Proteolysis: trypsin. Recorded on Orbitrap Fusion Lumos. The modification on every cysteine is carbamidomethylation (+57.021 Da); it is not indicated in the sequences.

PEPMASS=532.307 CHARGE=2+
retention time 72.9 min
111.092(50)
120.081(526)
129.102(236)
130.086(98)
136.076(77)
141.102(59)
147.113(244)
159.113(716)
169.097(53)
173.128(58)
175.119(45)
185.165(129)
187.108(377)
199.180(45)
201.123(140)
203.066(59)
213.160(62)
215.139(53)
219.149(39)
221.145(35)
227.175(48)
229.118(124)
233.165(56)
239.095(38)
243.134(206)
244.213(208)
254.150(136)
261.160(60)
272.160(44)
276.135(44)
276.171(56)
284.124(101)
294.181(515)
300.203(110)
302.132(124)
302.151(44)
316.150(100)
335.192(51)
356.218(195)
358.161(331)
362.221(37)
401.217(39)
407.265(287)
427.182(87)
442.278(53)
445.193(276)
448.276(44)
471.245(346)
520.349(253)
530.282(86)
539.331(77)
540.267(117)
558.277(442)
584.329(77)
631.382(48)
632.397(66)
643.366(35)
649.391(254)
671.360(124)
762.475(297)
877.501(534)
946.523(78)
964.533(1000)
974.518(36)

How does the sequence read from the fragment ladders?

The precursor m/z of 532.307 at charge 2+ translates to a neutral mass of 1062.599 Da.

The y-ion series, read from the C-terminus, with a start of 19.018 (water plus a proton):
y1 147.113: +128.095 = K
y2 294.181: +147.068 = F
y3 407.265: +113.084 = L/I
y4 520.349: +113.084 = L/I
y5 649.391: +129.042 = E
y6 762.475: +113.084 = L/I
y7 877.501: +115.026 = D
y8 964.533: +87.032 = S
Difference between MH+ and the last y ion: 99.07 = V

In the b series, reading runs from the N-terminus and begins at a proton (1.007):
b2 187.108: +186.101 = perhaps S + V (order unknown)
b3 302.132: +115.024 = D

So the match is VSDLELIFK, and its mass works out to 1062.596 Da. These steps cannot tell L from I.

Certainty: secure, 99%
Matched peaks: y1 (147.113); y2 (294.181); y3 (407.265); y4 (520.349); y5 (649.391); y6 (762.475); y7 (877.501); y8 (964.533); b2 (187.108); b3 (302.132); y1-H2O (129.102); y1-NH3 (130.086); y2-H2O (276.171); y5-H2O (631.382); y8-H2O (946.523); b2-H2O (169.097); b3-H2O (284.124); a2 (159.113); internal LI-CO (199.180); internal DL-CO (201.123); internal SD (203.066); internal LE-CO (215.139); internal LI (227.175); internal DL (229.118); internal IF-CO (233.165); internal LE (243.134); internal IF (261.160); internal SDL (316.150); internal LEL (356.218); internal DLE (358.161); internal SDLE (445.193); internal DLEL (471.245); immonium F (120.081)